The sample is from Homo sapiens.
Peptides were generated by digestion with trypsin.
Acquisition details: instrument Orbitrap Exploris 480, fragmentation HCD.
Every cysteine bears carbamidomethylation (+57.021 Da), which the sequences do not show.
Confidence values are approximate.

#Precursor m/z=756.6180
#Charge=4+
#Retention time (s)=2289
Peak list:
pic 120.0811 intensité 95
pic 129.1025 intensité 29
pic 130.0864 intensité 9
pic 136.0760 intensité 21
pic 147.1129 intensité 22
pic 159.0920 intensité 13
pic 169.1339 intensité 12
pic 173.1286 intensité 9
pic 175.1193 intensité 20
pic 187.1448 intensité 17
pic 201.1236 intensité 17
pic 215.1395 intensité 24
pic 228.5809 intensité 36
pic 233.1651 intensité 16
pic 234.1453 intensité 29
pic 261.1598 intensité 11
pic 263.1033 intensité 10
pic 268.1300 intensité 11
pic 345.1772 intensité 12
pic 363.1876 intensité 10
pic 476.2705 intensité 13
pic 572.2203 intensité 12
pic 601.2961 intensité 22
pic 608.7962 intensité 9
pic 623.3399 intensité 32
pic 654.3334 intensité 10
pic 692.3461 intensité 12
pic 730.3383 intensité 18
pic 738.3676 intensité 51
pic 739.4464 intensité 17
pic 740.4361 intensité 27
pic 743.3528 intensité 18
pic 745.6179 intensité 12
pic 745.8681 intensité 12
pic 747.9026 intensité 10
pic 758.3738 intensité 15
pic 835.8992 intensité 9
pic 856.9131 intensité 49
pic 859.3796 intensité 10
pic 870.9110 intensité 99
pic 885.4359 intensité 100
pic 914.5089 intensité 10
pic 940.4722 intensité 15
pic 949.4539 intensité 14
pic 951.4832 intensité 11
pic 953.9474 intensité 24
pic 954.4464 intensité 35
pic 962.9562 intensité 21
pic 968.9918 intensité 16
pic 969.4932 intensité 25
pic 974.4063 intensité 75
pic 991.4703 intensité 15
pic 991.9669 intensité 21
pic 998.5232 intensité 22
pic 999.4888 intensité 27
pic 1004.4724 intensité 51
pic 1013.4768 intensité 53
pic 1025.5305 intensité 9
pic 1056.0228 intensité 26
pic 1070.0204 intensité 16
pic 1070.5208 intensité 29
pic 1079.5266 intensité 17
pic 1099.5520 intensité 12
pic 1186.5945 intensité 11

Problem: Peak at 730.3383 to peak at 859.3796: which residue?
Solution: The residue mass of glutamate (E) is 129.0426, which matches the gap of 129.0413.

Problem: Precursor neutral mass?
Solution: Computed: 3022.443 Da. Method: (m/z − 1.00728) × 4.

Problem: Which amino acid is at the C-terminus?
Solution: The residue is lysine (K).

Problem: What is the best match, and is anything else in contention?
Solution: IRSEDEEDLGNARPSAPSTLFDFLESK (near certain, 99%)

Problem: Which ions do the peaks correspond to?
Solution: 120.0811 is imm F; 129.1025 is y1-H2O; 130.0864 is y1-NH3; 147.1129 is y1; 187.1448 is int. TL-CO; 215.1395 is int. TL; 233.1651 is int. LF-CO; 234.1453 is y2; 261.1598 is int. LF; 263.1033 is int. FD; 345.1772 is y3-H2O; 363.1876 is y3; 476.2705 is y4; 601.2961 is b5; 623.3399 is y5; 730.3383 is b6; 738.3676 is y6; 743.3528 is b13^2; 859.3796 is b7; 870.9110 is b16^2; 885.4359 is y7; 953.9474 is b18-H2O^2; 954.4464 is b18-NH3^2; 962.9562 is b18^2; 968.9918 is y18^2; 969.4932 is y18^2 M+1; 974.4063 is b8; 998.5232 is y8; 1004.4724 is b19-H2O^2; 1013.4768 is b19^2; 1025.5305 is y19^2; 1070.0204 is b20^2; 1070.5208 is b20^2 M+1; 1186.5945 is y10

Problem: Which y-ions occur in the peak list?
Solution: y1, y2, y3, y4, y5, y6, y7, y8, y10, y18 and y19.

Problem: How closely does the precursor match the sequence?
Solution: Expected m/z 756.6203; deviation -3.0 ppm.

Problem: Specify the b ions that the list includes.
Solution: b5, b6, b7, b8, b13, b16, b18, b19 and b20.

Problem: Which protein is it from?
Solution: Tudor domain-containing protein 3 (TDRD3, Q9H7E2), residues 254 to 280.